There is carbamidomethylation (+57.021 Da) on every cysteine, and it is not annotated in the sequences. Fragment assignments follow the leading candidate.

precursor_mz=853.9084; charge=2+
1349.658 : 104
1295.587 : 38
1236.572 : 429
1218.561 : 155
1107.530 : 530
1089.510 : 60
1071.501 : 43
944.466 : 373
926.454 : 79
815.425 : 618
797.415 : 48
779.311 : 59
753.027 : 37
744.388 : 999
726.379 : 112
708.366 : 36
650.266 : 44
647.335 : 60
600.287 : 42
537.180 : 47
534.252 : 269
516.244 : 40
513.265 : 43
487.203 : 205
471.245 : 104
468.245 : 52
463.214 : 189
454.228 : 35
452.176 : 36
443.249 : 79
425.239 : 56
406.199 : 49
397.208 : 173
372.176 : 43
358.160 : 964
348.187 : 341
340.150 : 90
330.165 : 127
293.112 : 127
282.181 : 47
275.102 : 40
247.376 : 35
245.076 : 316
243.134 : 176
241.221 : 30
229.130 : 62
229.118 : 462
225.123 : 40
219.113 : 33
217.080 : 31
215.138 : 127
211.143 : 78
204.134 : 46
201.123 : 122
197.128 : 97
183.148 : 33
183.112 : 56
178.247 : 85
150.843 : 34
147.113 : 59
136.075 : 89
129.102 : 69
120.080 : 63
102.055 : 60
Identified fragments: 147.113 is y1 +K | 204.134 is y2 +G | 348.187 is y4 +GS | 463.214 is y5 +D | 534.252 is y6 +A | 647.335 is y7 +L | 744.388 is y8 +P | 815.425 is y9 +A | 944.466 is y10 +E | 1107.530 is y11 +Y | 1236.572 is y12 +E | 1349.658 is y13 +I | 229.118 is b2 +ID | 358.160 is b3 +E | 471.245 is b4 +I | 600.287 is b5 +E | 129.102 is y1-18 | 516.244 is y6-18 | 726.379 is y8-18 | 797.415 is y9-18 | 926.454 is y10-18 | 1089.510 is y11-18 | 1218.561 is y12-18 | 340.150 is b3-18 | 201.123 is a2 | 330.165 is a3 | 443.249 is a4 | 183.148 is internal-PL-28 | 211.143 is internal-PL | 215.138 is internal-EI-28 | 217.080 is internal-DE-28 | 225.123 is internal-EI-18 | 243.134 is internal-EI | 245.076 is internal-DE | 275.102 is internal-EY-18 | 282.181 is internal-APL | 293.112 is internal-EY | 372.176 is internal-EIE | 397.208 is internal-PLAD | 406.199 is internal-IEY | 454.228 is internal-PLADG | 487.203 is internal-DEIE | 102.055 is imm. E | 136.075 is imm. Y
Top candidate: IDEIEYEAPLADGSGK
Conf.: 99%
Other contenders: none
Chemical formula: C74H115N17O29; Mass error: -1.4 ppm; Explained intensity: 89%; Bond coverage: 13 of 15; Observed mass: 1705.802 Da

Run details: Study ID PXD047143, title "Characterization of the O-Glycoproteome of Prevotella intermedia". Origin (species): Prevotella intermedia ATCC 25611 = DSM 20706. Sample details: strain: ATCC 25611. Digest: trypsin. For these measurements the instrument was Orbitrap Fusion Lumos.